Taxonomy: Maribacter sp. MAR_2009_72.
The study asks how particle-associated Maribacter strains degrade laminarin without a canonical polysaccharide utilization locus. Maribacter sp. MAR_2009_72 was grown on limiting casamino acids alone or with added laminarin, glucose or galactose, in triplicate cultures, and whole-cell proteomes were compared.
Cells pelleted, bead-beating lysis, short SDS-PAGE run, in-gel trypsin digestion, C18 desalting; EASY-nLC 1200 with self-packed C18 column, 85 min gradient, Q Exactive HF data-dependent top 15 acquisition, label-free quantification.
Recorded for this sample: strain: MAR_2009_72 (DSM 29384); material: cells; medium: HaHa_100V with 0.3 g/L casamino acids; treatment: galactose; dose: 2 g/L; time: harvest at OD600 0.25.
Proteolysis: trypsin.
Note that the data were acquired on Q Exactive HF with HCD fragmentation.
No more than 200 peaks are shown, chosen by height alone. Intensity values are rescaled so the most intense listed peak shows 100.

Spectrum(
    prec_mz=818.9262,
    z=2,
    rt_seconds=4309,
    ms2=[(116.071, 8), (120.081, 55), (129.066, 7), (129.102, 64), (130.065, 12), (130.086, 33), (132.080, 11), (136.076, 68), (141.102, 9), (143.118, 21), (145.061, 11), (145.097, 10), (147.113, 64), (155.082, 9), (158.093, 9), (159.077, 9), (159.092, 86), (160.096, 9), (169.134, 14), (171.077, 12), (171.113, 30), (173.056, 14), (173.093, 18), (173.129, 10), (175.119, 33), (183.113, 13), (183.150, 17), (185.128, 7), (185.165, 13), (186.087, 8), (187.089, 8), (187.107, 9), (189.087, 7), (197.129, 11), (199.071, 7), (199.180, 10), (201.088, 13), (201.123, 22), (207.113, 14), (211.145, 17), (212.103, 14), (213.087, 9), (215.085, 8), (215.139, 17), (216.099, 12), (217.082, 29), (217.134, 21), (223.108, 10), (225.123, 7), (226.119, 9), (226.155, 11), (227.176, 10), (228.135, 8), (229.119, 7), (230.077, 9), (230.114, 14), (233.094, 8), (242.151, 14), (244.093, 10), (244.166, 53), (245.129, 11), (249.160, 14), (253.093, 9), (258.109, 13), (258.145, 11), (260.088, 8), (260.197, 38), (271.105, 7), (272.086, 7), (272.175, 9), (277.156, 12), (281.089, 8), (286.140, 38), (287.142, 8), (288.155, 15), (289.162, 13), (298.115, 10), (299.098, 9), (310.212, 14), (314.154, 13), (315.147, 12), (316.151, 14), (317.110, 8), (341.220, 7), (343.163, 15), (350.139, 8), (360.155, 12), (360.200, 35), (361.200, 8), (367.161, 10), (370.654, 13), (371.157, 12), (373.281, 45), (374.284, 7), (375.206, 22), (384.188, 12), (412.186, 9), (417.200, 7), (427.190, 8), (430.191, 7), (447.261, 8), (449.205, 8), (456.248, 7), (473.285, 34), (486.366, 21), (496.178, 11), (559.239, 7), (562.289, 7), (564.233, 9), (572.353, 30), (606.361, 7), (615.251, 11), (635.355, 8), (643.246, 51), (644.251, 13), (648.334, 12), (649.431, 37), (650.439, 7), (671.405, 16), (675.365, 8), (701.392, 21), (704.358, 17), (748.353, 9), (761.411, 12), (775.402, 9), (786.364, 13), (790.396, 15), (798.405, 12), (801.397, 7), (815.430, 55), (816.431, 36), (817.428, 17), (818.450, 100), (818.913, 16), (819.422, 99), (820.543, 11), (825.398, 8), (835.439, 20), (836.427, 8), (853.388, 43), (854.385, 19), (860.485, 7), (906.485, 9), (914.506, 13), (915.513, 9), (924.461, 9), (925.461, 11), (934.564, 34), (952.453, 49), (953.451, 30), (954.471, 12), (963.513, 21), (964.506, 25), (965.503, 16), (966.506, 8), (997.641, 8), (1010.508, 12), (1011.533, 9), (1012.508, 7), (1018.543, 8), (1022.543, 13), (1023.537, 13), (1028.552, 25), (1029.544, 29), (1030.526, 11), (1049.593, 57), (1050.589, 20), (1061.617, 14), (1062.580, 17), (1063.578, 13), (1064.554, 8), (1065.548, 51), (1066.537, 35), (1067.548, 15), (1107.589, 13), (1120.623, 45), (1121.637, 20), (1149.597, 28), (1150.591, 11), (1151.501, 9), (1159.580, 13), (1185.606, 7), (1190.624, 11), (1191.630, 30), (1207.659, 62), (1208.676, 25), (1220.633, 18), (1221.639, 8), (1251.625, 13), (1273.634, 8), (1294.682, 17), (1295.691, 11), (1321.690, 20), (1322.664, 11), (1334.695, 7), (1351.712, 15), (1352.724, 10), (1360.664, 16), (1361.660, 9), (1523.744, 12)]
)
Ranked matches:
* LGDGSSADDGIYILLK: 99%
Molecular formula: C72H117N17O26; Theoretical neutral mass: 1635.8356 Da; Mass error: +1.4 ppm; Bond coverage: 12 of 15; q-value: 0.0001; Measured neutral mass: 1635.838 Da
Peak identities:
136.08  immonium Y
129.10  y1-H2O
147.11  y1
1207.66  y11
1049.59  y9
1120.62  y10
373.28  y3
260.20  y2
286.14  b3
649.43  y5
934.56  y8
130.09  y1-NH3
171.11  b2
486.37  y4
143.12  a2
1050.59  y9 13C
1294.68  y12
343.16  b4
1351.71  y13
1190.62  y11-NH3
258.15  a3
1295.69  y12 13C
1352.72  y13 13C
412.19  b5-H2O
230.08  internal GDG
287.14  b3 13C
447.26  internal GIYI
260.09  internal DGS
317.11  internal GDGS
449.21  internal DGIY
430.19  b5
1334.70  y13-NH3
374.28  y3 13C
650.44  y5 13C